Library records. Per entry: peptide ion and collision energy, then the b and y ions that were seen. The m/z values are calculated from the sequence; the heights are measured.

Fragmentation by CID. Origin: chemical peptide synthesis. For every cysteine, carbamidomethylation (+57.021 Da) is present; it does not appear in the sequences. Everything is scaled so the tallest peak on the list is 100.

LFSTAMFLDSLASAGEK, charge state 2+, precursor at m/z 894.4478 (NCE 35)
1641.78 / 3% (b16)
1527.74 / 11% (y15)
1455.72 / 4% (b14)
1440.70 / 6% (y14)
1384.68 / 3% (b13)
1339.66 / 10% (y13)
1297.65 / 11% (b12)
1268.62 / 48% (y12)
1226.61 / 7% (b11)
1137.58 / 69% (y11)
1113.53 / 4% (b10)
1026.50 / 12% (b9)
990.51 / 69% (y10)
911.47 / 7% (b8)
877.43 / 100% (y9)
837.91 / 6% (y16^2)
798.39 / 13% (b7)
764.37 / 13% (y15^2)
762.40 / 39% (y8)
720.86 / 3% (y14^2)
675.37 / 12% (y7)
670.33 / 7% (y13^2)
651.32 / 12% (b6)
634.81 / 21% (y12^2)
569.29 / 1% (y11^2)
562.28 / 33% (y6)
520.28 / 12% (b5)
491.25 / 31% (y5)
439.22 / 1% (y9^2)
404.21 / 9% (y4)
381.70 / 1% (y8^2)
348.19 / 2% (b3)
333.18 / 10% (y3)
276.16 / 1% (y2)
261.16 / 1% (b2)

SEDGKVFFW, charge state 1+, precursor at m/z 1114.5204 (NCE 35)
910.43 / 100% (b8)
898.45 / 11% (y7)
783.42 / 15% (y6)
763.36 / 47% (b7)
726.40 / 3% (y5)
616.29 / 41% (b6)
598.30 / 23% (y4)
517.23 / 14% (b5)
499.23 / 4% (y3)
389.13 / 2% (b4)

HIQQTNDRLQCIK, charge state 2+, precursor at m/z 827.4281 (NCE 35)
1516.79 / 3% (y12)
1507.74 / 3% (b12)
1403.71 / 42% (y11)
1275.65 / 29% (y10)
1234.63 / 29% (b10)
1147.59 / 19% (y9)
1106.57 / 10% (b9)
1046.54 / 10% (y8)
993.49 / 5% (b8)
932.50 / 5% (y7)
837.38 / 37% (b7)
817.47 / 71% (y6)
758.90 / 45% (y12^2)
754.38 / 100% (b12^2)
722.36 / 6% (b6)
702.36 / 40% (y11^2)
697.83 / 84% (b11^2)
661.37 / 6% (y5)
638.33 / 3% (y10^2)
617.82 / 13% (b10^2)
608.32 / 5% (b5)
548.29 / 5% (y4)
507.27 / 8% (b4)
466.75 / 2% (y7^2)
420.23 / 13% (y3)
379.21 / 3% (b3)
251.15 / 18% (b2)

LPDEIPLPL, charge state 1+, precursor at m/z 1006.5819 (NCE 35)
893.50 / 5% (y8)
875.49 / 5% (b8)
778.43 / 100% (b7)
681.42 / 2% (y6)
665.35 / 19% (b6)
568.30 / 70% (b5)
552.38 / 5% (y5)
455.21 / 37% (b4)
439.29 / 29% (y4)
342.24 / 13% (y3)
326.17 / 3% (b3)

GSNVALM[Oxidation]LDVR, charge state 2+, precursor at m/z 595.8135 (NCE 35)
1016.51 / 14% (b10)
932.52 / 10% (y8)
917.44 / 20% (b9)
833.45 / 100% (y7)
802.41 / 15% (b8)
762.42 / 60% (y6)
689.33 / 15% (b7)
649.33 / 37% (y5)
567.30 / 29% (y10^2)
542.29 / 20% (b6)
523.79 / 11% (y9^2)
502.30 / 22% (y4)
466.77 / 2% (y8^2)
429.21 / 22% (b5)
389.21 / 18% (y3)
381.71 / 2% (y6^2)
358.17 / 25% (b4)
274.19 / 21% (y2)
259.10 / 8% (b3)
175.12 / 4% (y1)

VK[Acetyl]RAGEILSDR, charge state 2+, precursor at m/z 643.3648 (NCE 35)
1111.61 / 100% (b10)
996.58 / 7% (b9)
909.55 / 21% (b8)
860.45 / 36% (y8)
796.47 / 17% (b7)
789.41 / 18% (y7)
732.39 / 3% (y6)
683.38 / 37% (b6)
603.35 / 35% (y5)
593.83 / 4% (y10^2)
556.31 / 5% (b10^2)
554.34 / 4% (b5)
508.78 / 7% (y9^2)
498.80 / 1% (b9^2)
497.32 / 6% (b4)
490.26 / 7% (y4)
455.28 / 7% (b8^2)
430.73 / 2% (y8^2)
426.28 / 12% (b3)
377.18 / 6% (y3)
366.70 / 1% (y6^2)
342.20 / 3% (b6^2)
290.15 / 2% (y2)
270.18 / 6% (b2)

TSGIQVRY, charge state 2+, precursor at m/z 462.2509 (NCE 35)
822.45 / 5% (y7)
742.42 / 15% (b7)
735.41 / 94% (y6)
678.39 / 11% (y5)
586.32 / 9% (b6)
565.31 / 100% (y4)
487.25 / 8% (b5)
437.25 / 28% (y3)
411.73 / 13% (y7^2)
371.71 / 15% (b7^2)
368.21 / 6% (y6^2)
359.19 / 30% (b4)
339.70 / 6% (y5^2)
338.18 / 26% (y2)
283.16 / 3% (y4^2)
246.11 / 11% (b3)
189.09 / 27% (b2)
182.08 / 10% (y1)